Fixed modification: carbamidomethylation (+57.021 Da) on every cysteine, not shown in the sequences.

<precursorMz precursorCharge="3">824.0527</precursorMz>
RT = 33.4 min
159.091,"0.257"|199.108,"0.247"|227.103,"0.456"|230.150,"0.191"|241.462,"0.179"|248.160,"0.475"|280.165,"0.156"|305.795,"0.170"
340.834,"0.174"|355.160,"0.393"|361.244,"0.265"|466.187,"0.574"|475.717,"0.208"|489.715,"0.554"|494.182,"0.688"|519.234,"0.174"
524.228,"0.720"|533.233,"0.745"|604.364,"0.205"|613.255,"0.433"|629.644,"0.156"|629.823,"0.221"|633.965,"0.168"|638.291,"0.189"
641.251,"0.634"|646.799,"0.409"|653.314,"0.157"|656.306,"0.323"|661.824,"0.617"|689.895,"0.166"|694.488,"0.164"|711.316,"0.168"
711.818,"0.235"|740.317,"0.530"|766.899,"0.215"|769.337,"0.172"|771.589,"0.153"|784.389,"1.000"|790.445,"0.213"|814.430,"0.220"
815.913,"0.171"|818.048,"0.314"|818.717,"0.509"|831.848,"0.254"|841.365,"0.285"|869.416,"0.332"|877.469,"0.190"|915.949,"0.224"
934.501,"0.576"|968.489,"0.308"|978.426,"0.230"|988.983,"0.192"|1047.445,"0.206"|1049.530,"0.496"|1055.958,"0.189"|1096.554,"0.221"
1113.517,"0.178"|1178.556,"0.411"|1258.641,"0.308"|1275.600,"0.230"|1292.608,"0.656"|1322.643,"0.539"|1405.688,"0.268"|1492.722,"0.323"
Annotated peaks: y2 (248.160), y3 (361.244), y5 (604.364), y6 (790.445), y7 (877.469), y8 (934.501), y9 (1049.530), y12 (1405.688), y13 (1492.722), y17++ (988.983), b5 (494.182), b6 (641.251), b7 (740.317), b8 (841.365), b9 (978.426), b9++ (489.715), b10++ (533.233), b11 (1178.556), b12++ (646.799), b13++ (711.316), y2-H2O (230.150), y11-NH3 (1275.600), b10-H2O (1047.445), b10-H2O++ (524.228), b12-NH3++ (638.291), b16-H2O++ (831.848), a5 (466.187), a6 (613.255), precursor-H2O+++ (818.048), W immonium (159.091), b13++ 13C (711.818)
Sequence: [Gln->pyro-Glu]-QMGGHFVTHSLNEDGSWKDLTK
Conf.: secure
Chemical formula: C108H160N30O35S
Matched intensity: 55%
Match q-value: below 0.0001
Protein: 3-methyl-2-oxobutanoate dehydrogenase (2-methylpropanoyl-transferring) (Fjoh_4512, A5FBA2)
Residues: 112-133
Organism: Flavobacterium johnsoniae
Likely interfering peptide: EPVPEQVNVAYGAM[Oxidation]K, 2+, precursor 824.41. Ions: b2 (227.103), y6 (656.306), y8 (869.416), y9 (968.489), y12 (1322.643)

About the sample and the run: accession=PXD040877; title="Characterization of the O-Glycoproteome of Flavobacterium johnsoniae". The sample analysed here came from Flavobacterium johnsoniae UW101. Digestion was done with trypsin. Spectrometer: Orbitrap Fusion Lumos.